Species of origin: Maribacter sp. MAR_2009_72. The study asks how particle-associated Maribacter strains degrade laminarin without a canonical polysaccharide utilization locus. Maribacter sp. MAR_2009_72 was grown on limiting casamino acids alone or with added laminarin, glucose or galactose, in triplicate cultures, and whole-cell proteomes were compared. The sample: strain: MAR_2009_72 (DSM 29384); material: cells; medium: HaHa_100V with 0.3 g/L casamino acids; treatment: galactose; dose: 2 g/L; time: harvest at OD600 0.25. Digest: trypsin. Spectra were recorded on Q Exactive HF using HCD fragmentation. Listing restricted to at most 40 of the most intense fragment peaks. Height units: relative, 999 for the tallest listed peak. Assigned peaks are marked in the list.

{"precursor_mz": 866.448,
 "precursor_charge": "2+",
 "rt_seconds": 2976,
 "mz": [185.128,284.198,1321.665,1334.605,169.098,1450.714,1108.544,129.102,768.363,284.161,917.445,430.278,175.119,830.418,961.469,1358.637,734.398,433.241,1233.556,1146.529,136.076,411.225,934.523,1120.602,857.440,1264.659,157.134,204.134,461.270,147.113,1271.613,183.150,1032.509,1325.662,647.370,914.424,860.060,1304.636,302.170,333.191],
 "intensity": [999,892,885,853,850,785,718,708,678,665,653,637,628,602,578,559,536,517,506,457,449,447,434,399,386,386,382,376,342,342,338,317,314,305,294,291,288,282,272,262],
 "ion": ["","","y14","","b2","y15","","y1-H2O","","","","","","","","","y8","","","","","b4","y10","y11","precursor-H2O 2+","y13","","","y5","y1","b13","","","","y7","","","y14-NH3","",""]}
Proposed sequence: APIEGGSWTVSSVGSAVK
Confidence: 0.99
Calculated mass: 1730.8839 Da; Matched intensity: 36%; Cleavages seen: 10 of 17; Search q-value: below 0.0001; Observed mass: 1730.881 Da